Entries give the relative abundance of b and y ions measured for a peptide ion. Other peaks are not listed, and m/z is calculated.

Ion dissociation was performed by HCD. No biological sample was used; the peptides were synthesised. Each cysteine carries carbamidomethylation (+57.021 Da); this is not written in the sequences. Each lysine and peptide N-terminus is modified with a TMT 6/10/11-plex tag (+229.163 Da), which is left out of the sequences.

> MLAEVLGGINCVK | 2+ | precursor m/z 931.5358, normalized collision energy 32
361.211 61 b1
376.276 64 y1
474.295 55 b2
475.344 15 y2
545.332 48 b3
635.375 21 y3
674.374 97 b4
749.418 44 y4
773.443 91 b5
862.502 12 y5
886.527 73 b6
919.523 31 y6
943.548 25 b7
976.545 100 y7
1000.570 24 b8
1089.629 66 y8
1113.654 19 b9
1188.697 31 y9
1227.697 9 b10
1317.740 22 y10
1387.728 8 b11
1388.777 30 y11
1486.796 8 b12
1501.861 19 y12

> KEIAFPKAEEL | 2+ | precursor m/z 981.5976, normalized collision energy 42
524.334 11 b5^2+
587.428 60 b1
716.471 100 b2
751.489 23 b7^2+
787.008 8 b8^2+
818.482 11 y5
829.555 60 b3
851.529 9 b9^2+
900.592 75 b4
915.535 63 y6
916.050 4 b10^2+
1047.660 42 b5
1062.603 13 y7
1133.640 7 y8
1144.713 2 b6
1246.724 4 y9
1375.767 3 y10

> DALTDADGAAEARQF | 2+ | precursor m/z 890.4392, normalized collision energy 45
166.086 6 y1
294.145 6 y2
345.197 100 b1
416.234 58 b2
450.246 5 y3
521.283 28 y4
529.318 34 b3
626.284 1 y12^2+
630.366 11 b4
650.326 2 y5
721.363 2 y6
745.393 33 b5
792.400 2 y7
816.430 4 b6
849.421 32 y8
931.457 10 b7
964.448 1 y9
988.478 12 b8
1035.485 8 y10
1059.516 5 b9
1130.553 2 b10
1150.512 1 y11
1251.560 1 y12
1435.681 2 y14

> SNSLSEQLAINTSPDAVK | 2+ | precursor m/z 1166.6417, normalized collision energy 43
317.202 25 b1
376.276 100 y1
431.245 38 b2
475.344 23 y2
518.277 70 b3
546.381 74 y3
631.361 49 b4
661.408 4 y4
718.393 37 b5
758.461 34 y5
845.493 9 y6
847.436 52 b6
975.494 63 b7
1060.584 14 y8
1088.578 29 b8
1159.616 24 b9
1244.705 5 y10
1272.700 5 b10

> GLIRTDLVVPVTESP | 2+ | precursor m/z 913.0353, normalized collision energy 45
116.071 90 y1
203.103 85 y2
287.192 15 b1
400.276 40 b2
499.813 70 b7^2+
513.360 28 b3
549.348 75 b8^2+
598.882 30 b9^2+
647.408 15 b10^2+
669.461 10 b4
696.942 5 b11^2+
770.509 8 b5
885.536 100 b6
998.620 33 b7
1097.688 33 b8
1196.756 12 b9

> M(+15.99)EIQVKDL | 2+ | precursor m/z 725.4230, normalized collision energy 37
377.206 33 b1
506.248 44 b2
602.362 22 b6^2+
604.387 100 y3
619.332 21 b3
659.876 58 b7^2+
703.455 69 y4
747.391 26 b4
831.514 82 y5
846.459 15 b5
944.598 54 y6
1073.640 46 y7

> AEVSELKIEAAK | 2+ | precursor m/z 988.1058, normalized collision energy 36
301.207 42 b1
376.276 98 y1
430.250 100 b2
447.313 51 y2
518.350 72 y3
529.318 60 b3
559.371 11 y6^2+
608.371 21 b7^2+
615.913 37 y7^2+
616.350 21 b4
647.393 54 y4
664.913 15 b8^2+
680.434 9 y8^2+
723.950 25 y9^2+
729.434 46 b9^2+
745.393 63 b5
760.477 66 y5
764.953 30 b10^2+
773.484 26 y10^2+
800.472 35 b11^2+
838.006 24 y11^2+
858.477 46 b6
1117.734 42 y6
1215.735 86 b7
1230.819 37 y7
1328.819 47 b8
1359.861 17 y8
1446.893 53 y9
1457.862 49 b9
1528.899 34 b10
1545.962 22 y10
1599.936 24 b11
1675.004 16 y11

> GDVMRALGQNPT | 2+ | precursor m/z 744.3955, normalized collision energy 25
217.118 46 y2
287.192 4 b1
331.161 14 y3
402.219 39 b2
486.779 4 b7^2+
501.287 5 b3
515.289 4 b8^2+
579.319 17 b9^2+
632.328 4 b4
636.340 100 b10^2+
684.866 29 b11^2+
700.362 5 y7
788.429 4 b5
859.466 4 b6
972.550 5 b7
987.504 4 y9
1029.571 4 b8
1086.572 20 y10
1157.630 9 b9
1271.673 16 b10

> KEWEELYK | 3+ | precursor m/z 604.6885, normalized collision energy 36
270.173 2 y2^2+
294.218 11 b1^2+
358.739 60 b2^2+
376.276 43 y1
451.779 24 b3^2+
516.300 60 b4^2+
539.339 61 y2
580.821 100 b5^2+
587.428 6 b1
637.363 57 b6^2+
652.423 40 y3
716.471 7 b2
718.895 20 b7^2+
781.466 36 y4
902.550 4 b3
910.508 22 y5
1031.593 7 b4
1096.588 20 y6
1160.635 15 b5
1225.630 13 y7
1273.719 10 b6
1436.783 5 b7

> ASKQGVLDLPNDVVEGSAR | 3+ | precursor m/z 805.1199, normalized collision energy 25
629.382 100 b8^2+
685.924 50 b9^2+
1043.512 25 y10
1156.596 25 y11